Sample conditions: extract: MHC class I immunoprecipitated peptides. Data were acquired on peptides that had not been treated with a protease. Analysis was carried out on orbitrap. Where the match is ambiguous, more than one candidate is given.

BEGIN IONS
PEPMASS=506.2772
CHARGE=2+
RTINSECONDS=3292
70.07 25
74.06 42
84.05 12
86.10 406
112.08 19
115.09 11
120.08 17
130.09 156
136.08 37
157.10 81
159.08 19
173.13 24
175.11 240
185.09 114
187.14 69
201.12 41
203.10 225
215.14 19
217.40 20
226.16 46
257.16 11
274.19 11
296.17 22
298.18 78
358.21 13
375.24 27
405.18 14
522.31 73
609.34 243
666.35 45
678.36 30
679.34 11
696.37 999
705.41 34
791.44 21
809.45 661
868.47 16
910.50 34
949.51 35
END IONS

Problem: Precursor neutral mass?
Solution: Neutral mass = 2 × (m/z − 1.00728) = 1010.540 Da.

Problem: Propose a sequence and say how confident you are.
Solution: TTISSFTVR
Chance of being right: 0.99

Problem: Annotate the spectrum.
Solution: 74.06: a1, 86.10: L/I immonium, 120.08: F immonium, 173.13: int. IS-CO, 175.11: a2, 185.09: b2-H2O, 187.14: int. TI-CO, 201.12: int. IS, 203.10: b2, 215.14: int. TI, 257.16: y2-NH3, 274.19: y2, 296.17: y5-H2O 2+, 298.18: b3-H2O, 358.21: y3-NH3, 375.24: y3, 522.31: y4, 609.34: y5, 678.36: y6-H2O, 679.34: y6-NH3, 696.37: y6, 791.44: y7-H2O, 809.45: y7, 910.50: y8

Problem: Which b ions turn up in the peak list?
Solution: b2.

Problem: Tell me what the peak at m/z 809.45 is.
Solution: Peak at m/z 809.45, assigned y7: the last 7 residues (ISSFTVR), charge 1+.

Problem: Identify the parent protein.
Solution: BTB/POZ domain-containing protein KCTD3 (KCTD3, Q9Y597), residues 531 to 539.

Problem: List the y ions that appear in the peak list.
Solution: y2, y3, y4, y5, y6, y7 and y8.